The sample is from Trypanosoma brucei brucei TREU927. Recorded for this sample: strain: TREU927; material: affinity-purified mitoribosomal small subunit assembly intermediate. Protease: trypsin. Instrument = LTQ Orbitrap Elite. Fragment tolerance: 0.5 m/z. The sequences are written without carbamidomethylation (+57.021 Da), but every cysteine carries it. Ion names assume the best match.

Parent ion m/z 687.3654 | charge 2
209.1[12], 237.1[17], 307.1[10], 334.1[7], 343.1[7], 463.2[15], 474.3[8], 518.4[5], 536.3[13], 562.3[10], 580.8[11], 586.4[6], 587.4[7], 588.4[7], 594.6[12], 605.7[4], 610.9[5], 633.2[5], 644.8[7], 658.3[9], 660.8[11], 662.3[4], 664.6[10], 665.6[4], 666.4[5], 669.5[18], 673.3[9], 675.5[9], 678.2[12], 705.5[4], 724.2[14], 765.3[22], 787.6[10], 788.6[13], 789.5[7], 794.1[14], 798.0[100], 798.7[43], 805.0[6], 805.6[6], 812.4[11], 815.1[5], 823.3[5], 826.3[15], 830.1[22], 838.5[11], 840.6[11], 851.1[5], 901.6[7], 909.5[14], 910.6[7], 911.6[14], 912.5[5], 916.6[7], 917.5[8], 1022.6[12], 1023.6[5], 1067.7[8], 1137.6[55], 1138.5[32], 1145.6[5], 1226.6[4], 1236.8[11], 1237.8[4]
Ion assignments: y(10)+ = 1137.6, y(10)+ 13C = 1138.5, b(2)+ = 237.1, y(4)+ = 463.2, y(8)+ = 909.5, b(8)+ = 911.6, b(5)+ = 536.3, y(9)+ = 1022.6, prec-H2O++ = 678.2, a(2)+ = 209.1, b(7)+ = 812.4, y(11)+ = 1236.8, y(7)+ = 838.5, y(5)+ = 562.3, y(2)+ = 307.1, y(6)+ = 675.5, y(6)-NH3+ = 658.3, b(10)+ = 1067.7, b(3)-H2O+ = 334.1, y(8)+ 13C = 910.6, b(8)+ 13C = 912.5, b(5)-H2O+ = 518.4, y(9)+ 13C = 1023.6, y(11)+ 13C = 1237.8
Assignment: HVDLAYLVGVCK - 99%
Modified residues: only the fixed ones
Formula: C62H100N16O17S
Monoisotopic mass: 1372.7173 Da
Precursor error: -0.8 ppm
Intensity explained: 39%
Cleavages seen: 9 of 11
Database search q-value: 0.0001
Protein match: Mitochondrial RNA binding protein 1 (Tb11.55.0009, Q386Y3)
Protein's organism: Trypanosoma brucei